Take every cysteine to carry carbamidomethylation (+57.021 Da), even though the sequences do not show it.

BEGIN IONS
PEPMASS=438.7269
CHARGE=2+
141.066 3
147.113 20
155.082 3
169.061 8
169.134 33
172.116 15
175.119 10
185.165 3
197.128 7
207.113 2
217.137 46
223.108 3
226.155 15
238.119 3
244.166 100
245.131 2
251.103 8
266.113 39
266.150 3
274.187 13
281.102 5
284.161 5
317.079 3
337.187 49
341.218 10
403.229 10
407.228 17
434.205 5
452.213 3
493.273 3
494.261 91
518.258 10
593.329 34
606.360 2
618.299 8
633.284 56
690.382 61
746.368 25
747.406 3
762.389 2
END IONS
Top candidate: EGPVSYPK
ID confidence: 99%
Could also be: none
PTMs: none
Calculated monoisotopic mass: 875.4389 Da
Precursor error: +0.4 ppm
Matched intensity: 69%
Source protein: DNA-directed RNA polymerase, mitochondrial (Polrmt, Q8BKF1)
Taxon: Mus musculus
Peaks accounted for:
147.11 → y1
155.08 → GP internal
169.06 → b2-H2O
169.13 → PV-CO internal
197.13 → PV internal
223.11 → SY-CO internal
226.16 → y2-H2O
244.17 → y2
251.10 → SY internal
266.11 → b3-H2O
266.15 → PVS-H2O internal
284.16 → PVS internal
407.23 → y3
452.21 → b5-H2O
494.26 → y4
593.33 → y5
633.28 → b6
690.38 → y6
747.41 → y7

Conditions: Taxonomy: Mus musculus. Recorded for this sample: material: RNA pull-down eluate from differentiated neuronal cell lysate; extract: desthiobiotinylated RNA affinity purification. The enzyme used for digestion was trypsin. Recorded on Q Exactive HF. Fragment m/z values are singly charged equivalents where a charge could be assigned, and as recorded otherwise.